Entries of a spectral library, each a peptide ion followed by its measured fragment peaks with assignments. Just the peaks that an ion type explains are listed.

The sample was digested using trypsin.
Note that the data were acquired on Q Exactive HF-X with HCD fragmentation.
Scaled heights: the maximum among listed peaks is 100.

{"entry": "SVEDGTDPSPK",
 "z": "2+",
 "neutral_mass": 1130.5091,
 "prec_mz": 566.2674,
 "ms2": [[159.11,100,"a2"],[428.26,48,"y4"],[187.11,39,"b2"],[945.43,36,"y9"],[129.10,27,"y1-H2O"],[816.38,23,"y8"],[701.35,17,"y7"],[244.17,14,"y2"],[410.24,9,"y4-H2O"],[147.11,8,"y1"],[927.41,7,"y9-H2O"],[543.29,6,"y5"],[130.09,4,"y1-NH3"],[102.06,4,"imm E"]]}
Assignment confidence: secure

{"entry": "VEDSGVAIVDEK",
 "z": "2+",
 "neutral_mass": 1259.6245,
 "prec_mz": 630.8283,
 "ms2": [[201.13,100,"a2"],[1032.53,71,"y10"],[229.12,65,"b2"],[674.38,43,"y6"],[490.26,28,"y4"],[917.51,27,"y9"],[830.47,22,"y8"],[391.19,20,"y3"],[344.15,20,"b3"],[129.10,18,"y1-H2O"],[603.35,17,"y5"],[276.16,16,"y2"],[1161.58,14,"y11"],[147.11,13,"y1"],[773.45,10,"y7"],[102.06,9,"imm E"],[245.08,9,"int(ED)"],[244.13,7,"int(SGV)"],[488.20,6,"b5"],[258.15,6,"y2-H2O"],[359.16,6,"int(DSGV)"],[1014.53,6,"y10-H2O"],[470.19,6,"b5-H2O"],[130.09,5,"y1-NH3"],[1143.56,5,"y11-H2O"],[203.07,5,"int(DS)"],[185.13,5,"int(AI)"]]}
Assignment confidence: secure

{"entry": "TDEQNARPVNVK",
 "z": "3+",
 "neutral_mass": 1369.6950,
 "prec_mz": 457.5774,
 "ms2": [[577.82,100,"y10 2+"],[635.34,96,"y11 2+"],[129.10,79,"y1-H2O"],[217.08,48,"b2"],[189.09,44,"a2"],[147.11,34,"y1"],[513.30,34,"y9 2+"],[568.82,30,"y10-H2O 2+"],[130.09,27,"y1-NH3"],[449.27,20,"y8 2+"],[101.07,19,"imm Q"],[246.18,19,"y2"],[504.79,16,"y9-NH3 2+"],[451.58,16,"precursor-H2O 3+"],[626.83,15,"y11-NH3 2+"],[556.35,14,"y5"],[102.06,13,"imm E"],[199.07,12,"b2-H2O"],[897.54,11,"y8"],[626.33,8,"y11-H2O 2+"],[245.08,7,"int(DE)"],[392.25,6,"y7 2+"],[356.73,6,"y6 2+"]]}
Assignment confidence: secure